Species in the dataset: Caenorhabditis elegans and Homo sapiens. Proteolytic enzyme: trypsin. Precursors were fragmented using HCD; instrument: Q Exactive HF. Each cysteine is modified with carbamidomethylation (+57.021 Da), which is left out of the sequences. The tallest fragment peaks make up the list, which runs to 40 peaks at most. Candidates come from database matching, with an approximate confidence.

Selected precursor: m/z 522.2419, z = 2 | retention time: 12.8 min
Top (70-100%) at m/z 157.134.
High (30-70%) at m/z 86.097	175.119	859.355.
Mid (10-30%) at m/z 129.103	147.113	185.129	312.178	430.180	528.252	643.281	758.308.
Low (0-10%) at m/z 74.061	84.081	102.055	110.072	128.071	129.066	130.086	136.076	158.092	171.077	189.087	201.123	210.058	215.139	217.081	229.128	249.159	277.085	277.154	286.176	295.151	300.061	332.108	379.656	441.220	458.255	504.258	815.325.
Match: AITDN[+0.9840]SEHR
Confidence: 99%
Not ruled out: none
Elemental formula: C41H66N14O18; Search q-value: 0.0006; Stretches of unproven order: A1-I2
Peak assignments:
175.12 y1+
312.18 y2+
441.22 y3+
528.25 y4+
643.28 y5+
758.31 y6+
379.66 y6++
859.36 y7+
430.18 y7++
185.13 b2+
286.18 b3+
158.09 y1-NH3+
295.15 y2-NH3+
157.13 a2+
189.09 TD-CO internal
215.14 IT internal
217.08 TD internal
332.11 TDN[+0.9840] internal
74.06 T immonium
86.10 L/I immonium
102.06 E immonium
110.07 H immonium